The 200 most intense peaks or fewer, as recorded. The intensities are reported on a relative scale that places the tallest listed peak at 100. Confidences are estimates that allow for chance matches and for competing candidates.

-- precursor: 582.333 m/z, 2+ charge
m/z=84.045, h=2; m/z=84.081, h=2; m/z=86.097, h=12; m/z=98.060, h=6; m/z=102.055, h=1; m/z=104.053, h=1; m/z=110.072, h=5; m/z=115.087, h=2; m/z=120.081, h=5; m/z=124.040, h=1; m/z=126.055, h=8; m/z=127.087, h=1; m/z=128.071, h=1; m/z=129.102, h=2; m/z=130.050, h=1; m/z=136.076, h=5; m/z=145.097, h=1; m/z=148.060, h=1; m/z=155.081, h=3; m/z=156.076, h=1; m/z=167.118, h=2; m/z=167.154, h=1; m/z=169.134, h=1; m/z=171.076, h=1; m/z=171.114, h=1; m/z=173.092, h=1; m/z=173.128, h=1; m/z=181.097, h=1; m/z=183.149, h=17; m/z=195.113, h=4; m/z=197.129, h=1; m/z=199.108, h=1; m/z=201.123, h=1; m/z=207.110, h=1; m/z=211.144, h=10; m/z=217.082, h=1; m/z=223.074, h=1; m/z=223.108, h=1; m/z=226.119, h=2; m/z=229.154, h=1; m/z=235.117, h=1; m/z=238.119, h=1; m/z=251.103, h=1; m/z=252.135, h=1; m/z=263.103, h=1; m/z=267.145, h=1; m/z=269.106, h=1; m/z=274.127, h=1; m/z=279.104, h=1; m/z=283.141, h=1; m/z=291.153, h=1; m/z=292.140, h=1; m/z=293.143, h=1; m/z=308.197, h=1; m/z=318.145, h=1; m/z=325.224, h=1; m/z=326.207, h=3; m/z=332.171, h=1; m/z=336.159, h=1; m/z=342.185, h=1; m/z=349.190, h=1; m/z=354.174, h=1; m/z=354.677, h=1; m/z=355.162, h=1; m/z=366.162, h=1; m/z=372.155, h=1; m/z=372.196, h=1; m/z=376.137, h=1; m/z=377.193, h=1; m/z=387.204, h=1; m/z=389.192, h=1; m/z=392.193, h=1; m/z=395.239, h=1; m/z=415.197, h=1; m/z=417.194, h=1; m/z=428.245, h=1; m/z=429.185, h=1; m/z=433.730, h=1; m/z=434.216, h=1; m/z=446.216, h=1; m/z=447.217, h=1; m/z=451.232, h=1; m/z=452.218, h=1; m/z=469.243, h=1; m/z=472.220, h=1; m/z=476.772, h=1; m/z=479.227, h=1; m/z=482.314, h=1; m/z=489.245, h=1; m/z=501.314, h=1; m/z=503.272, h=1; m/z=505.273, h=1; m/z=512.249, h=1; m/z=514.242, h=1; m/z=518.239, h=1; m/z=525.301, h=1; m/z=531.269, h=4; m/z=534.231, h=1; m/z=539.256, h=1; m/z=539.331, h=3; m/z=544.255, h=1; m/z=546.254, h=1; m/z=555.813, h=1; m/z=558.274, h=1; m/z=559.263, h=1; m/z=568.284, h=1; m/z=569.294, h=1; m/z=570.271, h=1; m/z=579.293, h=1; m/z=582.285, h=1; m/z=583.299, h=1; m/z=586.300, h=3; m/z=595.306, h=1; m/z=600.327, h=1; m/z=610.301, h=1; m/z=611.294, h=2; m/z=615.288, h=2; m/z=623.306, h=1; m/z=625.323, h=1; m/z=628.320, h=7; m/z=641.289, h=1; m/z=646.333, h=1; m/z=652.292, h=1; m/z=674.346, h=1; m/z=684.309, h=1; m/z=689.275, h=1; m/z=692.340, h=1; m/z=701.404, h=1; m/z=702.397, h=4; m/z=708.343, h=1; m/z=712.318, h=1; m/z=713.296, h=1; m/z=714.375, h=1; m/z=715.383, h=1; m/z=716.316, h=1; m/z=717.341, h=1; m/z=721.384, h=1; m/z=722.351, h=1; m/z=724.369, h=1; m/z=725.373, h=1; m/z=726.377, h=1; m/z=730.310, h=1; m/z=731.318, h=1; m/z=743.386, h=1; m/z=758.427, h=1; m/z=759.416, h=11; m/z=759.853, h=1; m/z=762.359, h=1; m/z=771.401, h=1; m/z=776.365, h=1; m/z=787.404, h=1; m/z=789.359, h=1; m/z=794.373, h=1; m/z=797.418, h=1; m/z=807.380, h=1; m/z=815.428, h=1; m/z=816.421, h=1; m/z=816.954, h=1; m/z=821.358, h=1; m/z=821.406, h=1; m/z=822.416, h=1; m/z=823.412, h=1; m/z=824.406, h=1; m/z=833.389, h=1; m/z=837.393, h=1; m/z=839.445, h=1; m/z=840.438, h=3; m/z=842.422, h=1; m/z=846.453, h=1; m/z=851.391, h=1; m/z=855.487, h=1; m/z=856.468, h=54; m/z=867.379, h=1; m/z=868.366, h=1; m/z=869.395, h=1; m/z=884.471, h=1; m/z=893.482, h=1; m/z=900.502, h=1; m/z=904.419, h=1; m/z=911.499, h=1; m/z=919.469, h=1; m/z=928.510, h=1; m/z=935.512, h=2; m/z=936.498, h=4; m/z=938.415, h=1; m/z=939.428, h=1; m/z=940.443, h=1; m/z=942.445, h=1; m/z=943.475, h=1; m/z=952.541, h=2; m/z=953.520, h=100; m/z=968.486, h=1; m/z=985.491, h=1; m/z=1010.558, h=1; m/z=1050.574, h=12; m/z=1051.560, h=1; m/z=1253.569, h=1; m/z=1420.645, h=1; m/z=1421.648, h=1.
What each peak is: 229.154 = y2 +PI, 326.207 = y3 +P, 482.314 = y4 +R, 539.331 = y5 +G, 702.397 = y6 +Y, 759.416 = y7 +G, 856.468 = y8 +P, 953.520 = y9 +P, 1050.574 = y10 +P, 211.144 = b2 +LP, 308.197 = b3 +P, 935.512 = b9, 839.445 = y8-17, 936.498 = y9-17, 183.149 = a2, 127.087 = int PG-28, 155.081 = int PG, 167.118 = int PP-28, 195.113 = int PP, 252.135 = int PPG, 318.145 = int PGY, 349.190 = int PPPG, 377.193 = int YGR, 415.197 = int PPGY, 434.216 = int GYGR, 472.220 = int PPGYG, 512.249 = int PPPGY, 531.269 = int PGYGR, 628.320 = int PPGYGR, 86.097 = L/I immonium, 136.076 = Y immonium
Plausible peptides: {"LPPPGYGRPPI": "firm"}
PTMs: none
Elemental formula: C56H86N14O13
Bonds covered: 9 of 10
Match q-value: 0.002
Precursor neutral mass: 1162.651 Da
Order not shown by the fragments: P10-I11

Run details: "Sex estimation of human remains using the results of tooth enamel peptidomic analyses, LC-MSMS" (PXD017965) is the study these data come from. organism=Homo sapiens. Sample conditions: material: tooth enamel (archaeological remains). Proteolytic digestion was not part of the sample preparation. Which instrument? Q Exactive.